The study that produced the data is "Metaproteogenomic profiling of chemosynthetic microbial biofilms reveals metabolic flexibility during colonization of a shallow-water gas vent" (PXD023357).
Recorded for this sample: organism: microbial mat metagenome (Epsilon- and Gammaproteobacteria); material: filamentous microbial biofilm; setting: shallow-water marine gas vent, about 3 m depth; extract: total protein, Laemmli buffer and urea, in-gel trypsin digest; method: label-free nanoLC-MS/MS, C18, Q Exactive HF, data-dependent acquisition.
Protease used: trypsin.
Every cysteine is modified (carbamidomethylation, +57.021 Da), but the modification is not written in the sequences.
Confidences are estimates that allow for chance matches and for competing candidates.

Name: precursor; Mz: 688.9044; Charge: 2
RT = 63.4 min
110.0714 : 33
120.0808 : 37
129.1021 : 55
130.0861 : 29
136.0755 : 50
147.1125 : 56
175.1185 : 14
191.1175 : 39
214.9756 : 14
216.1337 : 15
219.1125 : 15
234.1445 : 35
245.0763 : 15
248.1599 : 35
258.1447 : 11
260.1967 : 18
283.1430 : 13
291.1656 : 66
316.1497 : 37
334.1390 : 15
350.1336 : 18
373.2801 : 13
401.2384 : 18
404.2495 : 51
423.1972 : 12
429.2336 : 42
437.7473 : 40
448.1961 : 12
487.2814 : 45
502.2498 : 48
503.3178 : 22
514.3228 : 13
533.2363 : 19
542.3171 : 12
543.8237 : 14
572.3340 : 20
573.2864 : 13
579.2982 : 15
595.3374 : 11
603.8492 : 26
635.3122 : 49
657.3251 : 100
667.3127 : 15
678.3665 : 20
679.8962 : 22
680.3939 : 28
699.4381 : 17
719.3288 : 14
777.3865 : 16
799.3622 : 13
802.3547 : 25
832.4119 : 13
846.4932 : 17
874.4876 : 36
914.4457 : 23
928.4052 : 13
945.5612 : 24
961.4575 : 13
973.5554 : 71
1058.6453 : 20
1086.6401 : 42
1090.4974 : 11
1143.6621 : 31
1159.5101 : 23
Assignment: GIHDRVPVVLGSK - high
Modified residues: none; Chemical formula: C61H105N19O17; Calculated mass: 1375.7936 Da; Cleavages seen: 9 of 12; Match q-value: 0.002; Precursor neutral mass: 1375.794 Da
Peaks accounted for: [(110.0714, "imm H"), (129.1021, "y1-H2O"), (130.0861, "y1-NH3"), (147.1125, "y1"), (216.1337, "y2-H2O"), (234.1445, "y2"), (258.1447, "int. LGS"), (291.1656, "y3"), (404.2495, "y4"), (423.1972, "b4"), (429.2336, "b8-NH3^2"), (437.7473, "b8^2"), (487.2814, "b9^2"), (503.3178, "y5"), (543.8237, "b10^2"), (572.3340, "b11^2"), (579.2982, "b5"), (595.3374, "y11-NH3^2"), (603.8492, "y11^2"), (678.3665, "b6"), (679.8962, "parent-H2O^2"), (680.3939, "parent-NH3^2"), (699.4381, "y7"), (846.4932, "a8"), (874.4876, "b8"), (945.5612, "a9"), (973.5554, "b9"), (1058.6453, "a10"), (1086.6401, "b10"), (1143.6621, "b11")]